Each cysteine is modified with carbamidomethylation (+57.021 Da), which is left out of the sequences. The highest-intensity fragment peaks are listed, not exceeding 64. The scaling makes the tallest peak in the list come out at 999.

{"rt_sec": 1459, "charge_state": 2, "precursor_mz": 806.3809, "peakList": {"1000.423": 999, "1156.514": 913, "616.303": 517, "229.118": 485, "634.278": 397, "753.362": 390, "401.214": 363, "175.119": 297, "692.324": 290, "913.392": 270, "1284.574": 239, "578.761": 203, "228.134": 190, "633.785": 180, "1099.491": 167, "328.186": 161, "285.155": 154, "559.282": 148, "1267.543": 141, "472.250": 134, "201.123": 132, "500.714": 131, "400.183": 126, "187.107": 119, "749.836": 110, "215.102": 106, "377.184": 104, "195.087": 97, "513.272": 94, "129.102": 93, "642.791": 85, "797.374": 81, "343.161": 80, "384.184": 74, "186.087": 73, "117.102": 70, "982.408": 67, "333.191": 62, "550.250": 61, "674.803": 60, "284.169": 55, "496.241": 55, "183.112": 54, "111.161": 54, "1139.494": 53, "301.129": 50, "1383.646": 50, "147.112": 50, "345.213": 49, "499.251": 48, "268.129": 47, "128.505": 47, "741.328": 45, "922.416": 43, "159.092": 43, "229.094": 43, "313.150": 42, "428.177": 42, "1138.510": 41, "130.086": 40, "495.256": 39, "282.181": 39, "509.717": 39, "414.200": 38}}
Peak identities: y1 +R (175.12); y3 +PE (401.21); y4 +A (472.25); y5 +S (559.28); y6 +G (616.30); y7 +H (753.36); y7^2 (377.18); y8 +C (913.39); y9 +S (1000.42); y9^2 (500.71); y10 +V (1099.49); y10^2 (550.25); y11 +G (1156.51); y11^2 (578.76); y12 +Q (1284.57); y12^2 (642.79); y13 +V (1383.65); y13^2 (692.32); y14^2 +D (749.84); b2 +ID (229.12); b3 +V (328.19); y3-NH3 (384.18); y9-H2O (982.41); y11-H2O (1138.51); y11-NH3 (1139.49); y12-NH3 (1267.54); y12-H2O^2 (633.79); y12-NH3^2 (634.28); y14-NH3^2 (741.33); b5-H2O (495.26); b5-NH3 (496.24); a2 (201.12); p-H2O^2 (797.37); int. QG (186.09); int. VS (187.11); int. HG (195.09); int. DV (215.10); int. VQ (228.13); int. VQG (285.16); int. GSAP (313.15); int. DVQ (343.16); int. DVQG (400.18)
Suggested sequence: IDVQGVSCHGSAPER
Conf.: 0.99
PTMs: only the fixed ones; Error: +0.1 ppm; Share of listed intensity explained: 88%; Cleavages seen: 13 of 14; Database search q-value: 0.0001; Neutral mass: 1610.747 Da; Order taken from the database: P13-E14

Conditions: Sample from Escherichia coli. The digest was prepared with trypsin. The mass spectrometer used was Q Exactive, with HCD as the fragmentation method.